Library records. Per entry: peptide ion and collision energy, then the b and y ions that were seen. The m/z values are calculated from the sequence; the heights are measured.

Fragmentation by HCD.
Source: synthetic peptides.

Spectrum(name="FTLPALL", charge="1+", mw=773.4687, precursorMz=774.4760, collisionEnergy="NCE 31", mz=[245.1860, 249.1234, 362.2074, 413.2758, 526.3599, 530.2973], intensity=[36, 6, 3, 100, 14, 9], ann=["y2", "b2", "b3", "y4", "y5", "b5"])

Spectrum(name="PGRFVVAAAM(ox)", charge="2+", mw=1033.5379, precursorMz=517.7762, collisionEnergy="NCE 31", mz=[155.0815, 166.0532, 237.0903, 279.1634, 308.1275, 311.1826, 328.6976, 364.2161, 379.1646, 399.7347, 435.2532, 458.2510, 478.2330, 557.3195, 656.3879, 727.4250, 798.4621, 869.4992, 937.4924], intensity=[1, 100, 66, 2, 14, 3, 5, 14, 9, 22, 5, 2, 3, 10, 21, 33, 61, 56, 1], ann=["b2", "y1", "y2", "b5^2", "y3", "b3", "b6^2", "b7^2", "y4", "b8^2", "b9^2", "b4", "y5", "b5", "b6", "b7", "b8", "b9", "y9"])

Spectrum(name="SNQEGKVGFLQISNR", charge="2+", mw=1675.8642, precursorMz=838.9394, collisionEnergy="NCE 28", mz=[175.1190, 202.0822, 289.1619, 330.1408, 376.1939, 459.1834, 489.2780, 516.2049, 609.8513, 617.3365, 644.2998, 674.3726, 730.4206, 738.4019, 743.3682, 795.4233, 800.3897, 877.4890, 934.5105, 947.4581, 1033.5789, 1060.5422, 1161.6738, 1218.6953, 1301.6848, 1347.7379], intensity=[5, 6, 3, 13, 18, 13, 13, 6, 8, 12, 8, 8, 19, 12, 36, 8, 6, 11, 100, 2, 62, 6, 8, 30, 7, 11], ann=["y1", "b2", "y2", "b3", "y3", "b4", "y4", "b5", "y11^2", "y5", "b6", "y12^2", "y6", "y13^2", "b7", "y14^2", "b8", "y7", "y8", "b9", "y9", "b10", "y10", "y11", "b12", "y12"])

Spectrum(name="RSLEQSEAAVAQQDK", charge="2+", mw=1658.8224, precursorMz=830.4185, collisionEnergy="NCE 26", mz=[147.1128, 262.1397, 390.1983, 486.2671, 486.7409, 518.2569, 536.2751, 589.2940, 614.3256, 688.3624, 757.3657, 759.3995, 901.4374, 972.4745, 1071.5430, 1142.5801, 1174.5698, 1270.6385, 1398.6971, 1513.7241], intensity=[40, 39, 41, 26, 7, 32, 7, 96, 13, 33, 7, 15, 21, 54, 100, 63, 15, 49, 18, 23], ann=["y1", "y2", "y3", "b4", "b9^2", "y4", "b10^2", "y5", "b5", "y6", "b14^2", "y7", "b8", "b9", "b10", "b11", "y11", "b12", "b13", "b14"])

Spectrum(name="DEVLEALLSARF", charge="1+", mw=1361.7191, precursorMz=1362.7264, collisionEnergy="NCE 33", mz=[166.0863, 245.0768, 322.1874, 344.1452, 393.2245, 457.2293, 480.2565, 586.2719, 593.3406, 657.3090, 706.4246, 770.3931, 777.4617, 883.4771, 906.5043, 970.5092, 1019.5884, 1118.6569, 1197.6473, 1247.6995], intensity=[3, 20, 11, 44, 14, 23, 14, 34, 10, 100, 8, 51, 93, 15, 6, 4, 6, 35, 25, 89], ann=["y1", "b2", "y2", "b3", "y3", "b4", "y4", "b5", "y5", "b6", "y6", "b7", "y7", "b8", "y8", "b9", "y9", "y10", "b11", "y11"])

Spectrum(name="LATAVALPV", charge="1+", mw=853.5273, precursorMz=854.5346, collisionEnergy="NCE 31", mz=[215.1390, 328.2231, 357.2133, 456.2816, 527.3188, 569.3657, 640.4028], intensity=[37, 15, 29, 65, 100, 12, 19], ann=["y2", "y3", "b4", "b5", "b6", "y6", "b7"])

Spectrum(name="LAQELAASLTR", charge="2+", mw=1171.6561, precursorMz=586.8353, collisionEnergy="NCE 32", mz=[175.1190, 185.1284, 276.1666, 313.1870, 366.2242, 389.2507, 442.2296, 476.2827, 494.7747, 530.2933, 547.3198, 555.3137, 618.3569, 626.3508, 731.4410, 860.4836, 988.5422, 1059.5793], intensity=[6, 20, 6, 17, 1, 7, 17, 30, 6, 1, 58, 4, 100, 2, 68, 70, 26, 12], ann=["y1", "b2", "y2", "b3", "y7^2", "y3", "b4", "y4", "y9^2", "y10^2", "y5", "b5", "y6", "b6", "y7", "y8", "y9", "y10"])

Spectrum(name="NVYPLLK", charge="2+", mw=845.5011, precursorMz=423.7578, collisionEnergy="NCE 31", mz=[147.1128, 214.1186, 235.6705, 260.1969, 317.2021, 373.2809, 377.1819, 470.3337, 587.3188, 633.3970, 732.4655], intensity=[15, 20, 4, 29, 4, 10, 4, 100, 1, 77, 5], ann=["y1", "b2", "y4^2", "y2", "y5^2", "y3", "b3", "y4", "b5", "y5", "y6"])